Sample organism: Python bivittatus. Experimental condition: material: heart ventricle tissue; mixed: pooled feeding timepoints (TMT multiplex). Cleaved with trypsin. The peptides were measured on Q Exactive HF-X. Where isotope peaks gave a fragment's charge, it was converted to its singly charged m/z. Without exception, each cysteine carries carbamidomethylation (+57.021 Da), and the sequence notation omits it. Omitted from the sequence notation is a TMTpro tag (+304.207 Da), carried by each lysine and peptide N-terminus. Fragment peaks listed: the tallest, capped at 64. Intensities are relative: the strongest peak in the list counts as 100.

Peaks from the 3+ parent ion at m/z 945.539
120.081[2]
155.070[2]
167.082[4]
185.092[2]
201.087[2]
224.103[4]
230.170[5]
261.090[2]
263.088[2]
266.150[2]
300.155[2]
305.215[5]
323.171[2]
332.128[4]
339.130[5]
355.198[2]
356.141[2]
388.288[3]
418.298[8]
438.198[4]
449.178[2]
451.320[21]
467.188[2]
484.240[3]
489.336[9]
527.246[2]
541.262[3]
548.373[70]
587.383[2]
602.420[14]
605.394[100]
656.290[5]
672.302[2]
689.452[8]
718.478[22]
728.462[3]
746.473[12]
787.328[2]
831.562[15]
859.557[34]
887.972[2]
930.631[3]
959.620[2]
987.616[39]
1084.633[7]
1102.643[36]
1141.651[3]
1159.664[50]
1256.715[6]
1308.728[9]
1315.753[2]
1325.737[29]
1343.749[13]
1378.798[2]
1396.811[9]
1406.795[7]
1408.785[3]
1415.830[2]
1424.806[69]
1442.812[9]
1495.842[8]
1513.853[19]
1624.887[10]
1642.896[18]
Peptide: LALSGLQDGPSVAEMMVLLGPK
Certainty: 0.99
Molecular formula: C114[13C]14H218N26[15N]4O36S2; Calculated mass: 2833.5943 Da; Matched intensity: 89%; Bonds covered: 20 of 21; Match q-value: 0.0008; From protein: Nondiscriminating glutamyl-tRNA synthetase EARS2, mitochondrial (EARS2, A0A9F5N0L1); Species: Python bivittatus; Precursor neutral mass: 2833.595 Da; Stretches of unproven order: none
Peak assignments: 605.394 [y3]; 548.373 [y2]; 1424.806 [b12-18]; 1159.664 [b9]; 987.616 [b7]; 1102.643 [b8]; 859.557 [b6]; 1325.737 [b11-18]; 718.478 [y4]; 451.320 [y1]; 1513.853 [b13]; 1642.896 [b14]; 831.562 [y5]; 602.420 [b3]; 1343.749 [b11]; 746.473 [b5]; 1624.887 [b14-18]; 489.336 [b2]; 1442.812 [b12]; 1495.842 [b13-18]; 418.298 [b1]; 689.452 [b4]; 1084.633 [b8-18]; 1256.715 [b10]; 305.215 [intact tag]; 332.128 [AEM internal]; 167.082 [PS-18 internal]; 484.240 [PSVAE internal]; 930.631 [y6]; 728.462 [b5-18]; 1141.651 [b9-18]; 1315.753 [a11]; 201.087 [AE internal]; 959.620 [a7]; 263.088 [MM internal]; 355.198 [PSVA internal]; 587.383 [y3-18]; 300.155 [VAE internal]; 185.092 [PS internal]; 261.090 [EM internal]